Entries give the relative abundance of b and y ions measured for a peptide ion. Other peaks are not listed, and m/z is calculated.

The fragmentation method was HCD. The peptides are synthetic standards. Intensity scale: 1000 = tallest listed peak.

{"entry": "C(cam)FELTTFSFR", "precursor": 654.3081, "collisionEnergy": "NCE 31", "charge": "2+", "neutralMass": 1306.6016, "mass_to_charge": [175.119, 308.106, 322.187, 409.219, 437.149, 550.233, 556.288, 651.281, 657.336, 758.383, 871.467, 1000.510, 1147.578], "intensity": [97, 449, 41, 129, 593, 47, 184, 9, 362, 871, 689, 1000, 109], "ion": ["y1", "b2", "y2", "y3", "b3", "b4", "y4", "b5", "y5", "y6", "y7", "y8", "y9"]}

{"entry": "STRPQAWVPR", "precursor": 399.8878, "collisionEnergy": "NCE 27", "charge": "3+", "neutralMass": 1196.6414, "mass_to_charge": [136.589, 173.098, 175.119, 186.124, 189.087, 272.172, 279.163, 285.653, 314.682, 321.172, 345.188, 371.240, 414.212, 427.238, 442.241, 463.746, 505.288, 555.812, 557.319, 570.299, 628.357, 641.337, 756.415, 827.416, 853.468, 926.484], "intensity": [38, 11, 252, 28, 84, 1000, 46, 142, 4, 101, 157, 714, 70, 50, 24, 18, 583, 506, 713, 322, 302, 432, 21, 119, 35, 6], "ion": ["y2++", "b3++", "y1", "y3++", "b2", "y2", "y4++", "b5++", "y5++", "b6++", "b3", "y3", "b7++", "y7++", "b4", "b8++", "y8++", "y9++", "y4", "b5", "y5", "b6", "y6", "b7", "y7", "b8"]}

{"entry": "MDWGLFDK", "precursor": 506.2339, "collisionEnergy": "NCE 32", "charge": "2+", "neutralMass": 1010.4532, "mass_to_charge": [147.113, 247.075, 262.140, 383.200, 409.208, 433.154, 490.175, 522.292, 579.314, 603.260, 765.393, 880.420], "intensity": [188, 436, 336, 30, 537, 25, 60, 179, 821, 20, 1000, 916], "ion": ["y1", "b2", "y2", "y6++", "y3", "b3", "b4", "y4", "y5", "b5", "y6", "y7"]}

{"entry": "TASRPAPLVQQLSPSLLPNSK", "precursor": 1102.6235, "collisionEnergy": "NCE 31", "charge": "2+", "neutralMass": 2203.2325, "mass_to_charge": [147.113, 173.092, 234.145, 348.188, 416.225, 445.241, 511.293, 558.325, 575.322, 584.315, 631.864, 671.409, 675.380, 723.907, 767.423, 794.452, 823.965, 855.493, 880.507, 893.520, 895.015, 929.033, 942.525, 1016.581, 1021.579, 1055.609, 1149.637, 1183.668, 1262.722, 1311.727, 1349.754, 1410.795, 1533.838, 1620.932, 1646.922, 1760.006, 1789.022], "intensity": [14, 7, 94, 52, 66, 1000, 12, 140, 42, 56, 42, 23, 50, 7, 25, 33, 13, 112, 16, 88, 5, 6, 56, 7, 56, 14, 48, 9, 84, 13, 155, 5, 14, 20, 70, 260, 10], "ion": ["y1", "b2", "y2", "y3", "b4", "y4", "b10++", "y5", "b11++", "b6", "b12++", "y6", "b13++", "b14++", "b15++", "b8", "b16++", "y8", "b17++", "b9", "y17++", "b18++", "y9", "y19++", "b10", "y10", "b11", "y11", "b12", "y12", "b13", "y13", "b15", "y15", "b16", "b17", "y17"]}

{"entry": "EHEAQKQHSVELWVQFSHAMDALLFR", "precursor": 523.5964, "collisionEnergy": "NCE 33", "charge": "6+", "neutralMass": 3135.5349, "mass_to_charge": [175.119, 218.139, 267.109, 322.187, 396.151, 435.271, 467.188, 534.927, 537.282, 538.249, 548.355, 587.784, 652.305, 708.847, 801.887, 840.057, 851.421, 865.460, 936.497, 1032.500], "intensity": [183, 86, 156, 598, 75, 1000, 26, 42, 72, 55, 94, 38, 196, 319, 236, 127, 78, 36, 58, 29], "ion": ["y1", "y3++", "b2", "y2", "b3", "y3", "b4", "b13+++", "y9++", "b9++", "y4", "b10++", "b11++", "b12++", "b13++", "b21+++", "b14++", "y7", "y8", "b17++"]}

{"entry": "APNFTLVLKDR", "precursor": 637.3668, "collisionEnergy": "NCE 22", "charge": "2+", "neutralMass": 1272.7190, "mass_to_charge": [169.097, 175.119, 283.140, 290.146, 418.241, 430.208, 496.300, 531.256, 531.325, 553.322, 601.848, 630.393, 644.340, 844.525, 856.493, 991.594, 1099.615, 1105.636], "intensity": [148, 318, 101, 158, 142, 270, 60, 87, 236, 488, 1000, 361, 123, 584, 86, 217, 222, 303], "ion": ["b2", "y1", "b3", "y2", "y3", "b4", "y8++", "b5", "y4", "y9++", "y10++", "y5", "b6", "y7", "b8", "y8", "b10", "y9"]}

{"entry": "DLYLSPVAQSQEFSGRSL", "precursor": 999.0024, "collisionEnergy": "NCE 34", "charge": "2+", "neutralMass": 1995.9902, "mass_to_charge": [132.102, 229.118, 375.235, 392.182, 432.257, 505.266, 519.289, 592.298, 666.357, 703.357, 795.400, 923.458, 1010.490, 1138.549, 1209.586, 1308.654, 1405.707, 1492.739], "intensity": [23, 855, 30, 1000, 146, 182, 229, 95, 333, 132, 182, 155, 476, 316, 521, 94, 784, 252], "ion": ["y1", "b2", "y3", "b3", "y4", "b4", "y5", "b5", "y6", "y13++", "y7", "y8", "y9", "y10", "y11", "y12", "y13", "y14"]}

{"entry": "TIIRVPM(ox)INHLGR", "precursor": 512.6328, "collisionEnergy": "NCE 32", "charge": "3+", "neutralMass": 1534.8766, "mass_to_charge": [175.119, 215.139, 232.140, 241.645, 298.667, 345.224, 355.209, 414.244, 477.253, 482.283, 583.393, 596.326, 596.337, 604.838, 652.879, 661.380, 709.410, 717.922, 827.481], "intensity": [425, 294, 108, 170, 86, 247, 91, 81, 178, 338, 128, 386, 386, 110, 227, 1000, 159, 87, 143], "ion": ["y1", "b2", "y2", "y4++", "y5++", "y3", "y6++", "b7++", "y8++", "y4", "b5", "y5", "b10++", "y10++", "b11++", "y11++", "y6", "y12++", "b7"]}

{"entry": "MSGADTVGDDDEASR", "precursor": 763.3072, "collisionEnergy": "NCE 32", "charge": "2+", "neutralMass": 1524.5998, "mass_to_charge": [175.119, 219.080, 262.151, 276.101, 333.188, 347.138, 462.165, 462.231, 482.204, 532.728, 563.213, 577.258, 590.242, 662.281, 692.285, 697.787, 807.312, 834.330, 864.333, 949.357, 963.401, 1064.449, 1179.476, 1250.513, 1307.535, 1394.567], "intensity": [39, 117, 32, 150, 60, 60, 72, 111, 5, 5, 42, 104, 5, 24, 150, 7, 103, 3, 1000, 3, 324, 233, 231, 38, 91, 48], "ion": ["y1", "b2", "y2", "b3", "y3", "b4", "b5", "y4", "y9++", "y10++", "b6", "y5", "y11++", "b7", "y6", "y14++", "y7", "b9", "y8", "b10", "y9", "y10", "y11", "y12", "y13", "y14"]}

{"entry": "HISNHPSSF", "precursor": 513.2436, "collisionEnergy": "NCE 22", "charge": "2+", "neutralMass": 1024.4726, "mass_to_charge": [251.150, 253.118, 295.146, 340.150, 387.188, 430.704, 437.203, 452.225, 589.284, 775.337, 888.421], "intensity": [651, 118, 75, 61, 556, 402, 951, 75, 1000, 938, 407], "ion": ["b2", "y2", "b5++", "y3", "b7++", "b8++", "y4", "b4", "b5", "y7", "y8"]}

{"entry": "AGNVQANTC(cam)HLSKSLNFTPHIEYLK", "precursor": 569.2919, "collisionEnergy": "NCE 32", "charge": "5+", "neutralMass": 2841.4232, "mass_to_charge": [129.066, 147.113, 243.109, 260.197, 342.177, 401.727, 423.260, 450.253, 470.236, 500.777, 541.273, 552.303, 574.311, 631.332, 643.019, 655.316, 665.387, 696.363, 730.045, 731.390, 734.852, 768.060, 791.739, 802.446, 834.425, 838.954, 867.448, 895.496, 899.499, 964.025, 1000.546, 1044.041, 1147.615, 1261.658, 1461.774], "intensity": [529, 633, 904, 176, 353, 115, 183, 664, 58, 89, 134, 343, 88, 191, 111, 95, 315, 176, 230, 231, 35, 222, 458, 155, 154, 144, 67, 56, 1000, 77, 210, 50, 103, 93, 48], "ion": ["b2", "y1", "b3", "y2", "b4", "y6++", "y3", "y7++", "b5", "y8++", "b6", "y4", "y9++", "y10++", "y16+++", "b7", "y5", "y17+++", "y18+++", "y12++", "b14++", "y19+++", "y20+++", "y6", "y21+++", "y14++", "y22+++", "y15++", "y7", "y16++", "y8", "y17++", "y9", "y10", "y12"]}